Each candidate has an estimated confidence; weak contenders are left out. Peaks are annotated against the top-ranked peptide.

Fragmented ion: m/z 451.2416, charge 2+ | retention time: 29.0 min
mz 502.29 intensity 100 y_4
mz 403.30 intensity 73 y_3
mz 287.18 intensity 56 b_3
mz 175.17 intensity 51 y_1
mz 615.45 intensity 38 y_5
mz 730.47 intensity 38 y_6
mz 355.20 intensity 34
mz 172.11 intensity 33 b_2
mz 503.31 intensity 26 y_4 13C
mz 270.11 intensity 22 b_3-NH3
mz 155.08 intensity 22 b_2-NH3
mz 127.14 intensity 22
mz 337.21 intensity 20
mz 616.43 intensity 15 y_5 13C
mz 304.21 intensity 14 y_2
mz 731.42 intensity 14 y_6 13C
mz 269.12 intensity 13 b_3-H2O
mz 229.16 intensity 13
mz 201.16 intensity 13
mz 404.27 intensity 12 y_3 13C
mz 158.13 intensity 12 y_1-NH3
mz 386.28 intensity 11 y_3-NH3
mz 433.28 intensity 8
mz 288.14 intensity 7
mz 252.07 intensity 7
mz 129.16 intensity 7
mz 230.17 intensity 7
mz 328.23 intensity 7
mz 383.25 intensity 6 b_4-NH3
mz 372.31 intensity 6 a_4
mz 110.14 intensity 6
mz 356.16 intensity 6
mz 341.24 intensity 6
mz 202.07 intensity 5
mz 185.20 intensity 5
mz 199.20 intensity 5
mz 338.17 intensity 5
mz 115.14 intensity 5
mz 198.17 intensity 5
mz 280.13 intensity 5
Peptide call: GNDLVVER (prob. 99%)
Modified residues: none
Monoisotopic mass: 900.4665 Da
Precursor error: +2.4 ppm
Intensity explained: 74%
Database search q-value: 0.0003
Taxon: Trypanosoma brucei
Measured neutral mass: 900.469 Da

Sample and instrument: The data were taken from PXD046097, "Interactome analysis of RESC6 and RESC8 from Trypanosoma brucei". Species of origin: Trypanosoma brucei. Sample conditions: strain: procyclic form 29-13; material: mitochondrial extract; extract: streptavidin pulldown of biotinylated proteins; genotype: RESC6-TurboID, RESC14 RNAi. Proteins were cut into peptides with trypsin. MS/MS on Orbitrap Fusion Lumos, fragmentation by HCD. Fragments were measured at unit resolution, so match them within 0.5 m/z.